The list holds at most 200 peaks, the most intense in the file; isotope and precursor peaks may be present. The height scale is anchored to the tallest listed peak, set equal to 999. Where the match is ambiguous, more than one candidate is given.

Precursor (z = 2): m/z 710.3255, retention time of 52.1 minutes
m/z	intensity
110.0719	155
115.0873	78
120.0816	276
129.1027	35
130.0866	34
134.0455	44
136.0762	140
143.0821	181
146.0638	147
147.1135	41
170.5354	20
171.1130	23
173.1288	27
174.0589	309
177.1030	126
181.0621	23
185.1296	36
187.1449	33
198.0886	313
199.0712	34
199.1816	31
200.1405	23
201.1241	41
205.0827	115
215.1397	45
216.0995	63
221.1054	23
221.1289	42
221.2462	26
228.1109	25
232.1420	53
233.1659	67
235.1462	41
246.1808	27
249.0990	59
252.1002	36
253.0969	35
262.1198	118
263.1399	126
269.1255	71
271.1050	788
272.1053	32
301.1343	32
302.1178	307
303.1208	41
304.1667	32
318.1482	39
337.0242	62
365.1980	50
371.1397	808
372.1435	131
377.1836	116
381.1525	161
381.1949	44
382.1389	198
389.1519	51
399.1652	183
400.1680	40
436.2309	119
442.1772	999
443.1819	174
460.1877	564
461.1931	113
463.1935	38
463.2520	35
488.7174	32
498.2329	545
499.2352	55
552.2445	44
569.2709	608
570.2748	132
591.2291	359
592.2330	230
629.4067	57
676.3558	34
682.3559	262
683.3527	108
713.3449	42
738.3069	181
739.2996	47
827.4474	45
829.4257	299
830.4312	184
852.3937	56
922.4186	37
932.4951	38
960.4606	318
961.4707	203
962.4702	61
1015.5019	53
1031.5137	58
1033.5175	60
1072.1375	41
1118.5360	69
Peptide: (+42.01)-MQSAMFLAVQHD - almost certain, 99%
PTMs: acetylation on the N-terminus
Molecular formula: C61H94N16O19S2
Monoisotopic mass: 1418.6323 Da
Precursor error: +2.9 ppm
Explained intensity: 78%
Cleavages seen: 11 of 11
Protein: Regulator of G-protein signaling 2 (RGS2, P41220)
Interpreted peaks: Imm-H at 110.0719, Imm-F at 120.0816, y1+ at 134.0455, a1+ at 146.0638, int. AV at 171.1130, b1+ at 174.0589, int. LA at 185.1296, int. QS-H2O at 198.0886, int. QS at 216.0995, y2-H2O+ at 253.0969, y2+ at 271.1050, y2+ M+1 at 272.1053, b2+ at 302.1178, b2+ M+1 at 303.1208, int. VQH at 365.1980, b3-H2O+ at 371.1397, b3-H2O+ M+1 at 372.1435, y3-H2O+ at 381.1525, y3-NH3+ at 382.1389, b3+ at 389.1519, y3+ at 399.1652, y3+ M+1 at 400.1680, int. AVQH at 436.2309, b4-H2O+ at 442.1772, b4-H2O+ M+1 at 443.1819, b4+ at 460.1877, b4+ M+1 at 461.1931, y4+ at 498.2329, y4+ M+1 at 499.2352, y5-NH3+ at 552.2445, y5+ at 569.2709, y5+ M+1 at 570.2748, b5+ at 591.2291, b5+ M+1 at 592.2330, y6+ at 682.3559, b6+ at 738.3069, y7+ at 829.4257, y7+ M+1 at 830.4312, b8+ at 922.4186, y8+ at 960.4606, y8+ M+1 at 961.4707, y8+ M+2 at 962.4702, y9+ at 1031.5137, y10+ at 1118.5360

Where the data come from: Derived from Homo sapiens. Fragmentation was done with HCD.